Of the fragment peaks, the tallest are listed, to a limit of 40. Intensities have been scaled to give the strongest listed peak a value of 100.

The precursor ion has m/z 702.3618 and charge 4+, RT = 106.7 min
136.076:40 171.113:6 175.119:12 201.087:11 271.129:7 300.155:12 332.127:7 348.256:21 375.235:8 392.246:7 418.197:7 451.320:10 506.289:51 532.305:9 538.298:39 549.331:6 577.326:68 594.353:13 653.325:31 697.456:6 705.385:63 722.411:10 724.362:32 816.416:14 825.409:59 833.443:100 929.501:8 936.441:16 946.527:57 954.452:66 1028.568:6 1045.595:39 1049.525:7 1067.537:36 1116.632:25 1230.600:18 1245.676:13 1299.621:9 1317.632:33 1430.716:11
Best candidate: [TMTpro]-SNAQQIVAEMLSYLETADYSIR [confident, 99%]
Modified residues: a TMTpro tag on the N-terminus
Precursor error: +0.1 ppm
Explained intensity: 92%
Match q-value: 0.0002
Neutral mass: 2805.418 Da
Order not fixed by the main ion series: S20-I21
Identified fragments:
136.076 40 Y immonium
171.113 6 internal VA
175.119 12 y1
201.087 11 internal AE
271.129 7 unassigned
300.155 12 internal VAE
332.127 7 internal AEM
348.256 21 unassigned
375.235 8 y3
392.246 7 b1
418.197 7 unassigned
451.320 10 unassigned
506.289 51 b2
532.305 9 unassigned
538.298 39 y4
549.331 6 a3
577.326 68 b3
594.353 13 unassigned
653.325 31 y5
697.456 6 unassigned
705.385 63 b4
722.411 10 unassigned
724.362 32 y6
816.416 14 b5-NH3
825.409 59 y7
833.443 100 b5
929.501 8 b6-NH3
936.441 16 y8-H2O
946.527 57 b6
954.452 66 y8
1028.568 6 b7-NH3
1045.595 39 b7
1049.525 7 y9-H2O
1067.537 36 y9
1116.632 25 b8
1230.600 18 y10
1245.676 13 b9
1299.621 9 y11-H2O
1317.632 33 y11
1430.716 11 y12

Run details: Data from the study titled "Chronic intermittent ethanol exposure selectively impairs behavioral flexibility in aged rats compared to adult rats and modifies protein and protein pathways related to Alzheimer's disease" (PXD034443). The sample analysed here came from Rattus norvegicus. The sample: material: hippocampus; time: aged (70 weeks old at start); tmt mix: ethanol gavage and water gavage rats; fraction: 12. Digestion protease: trypsin. The instrument was Q Exactive HF.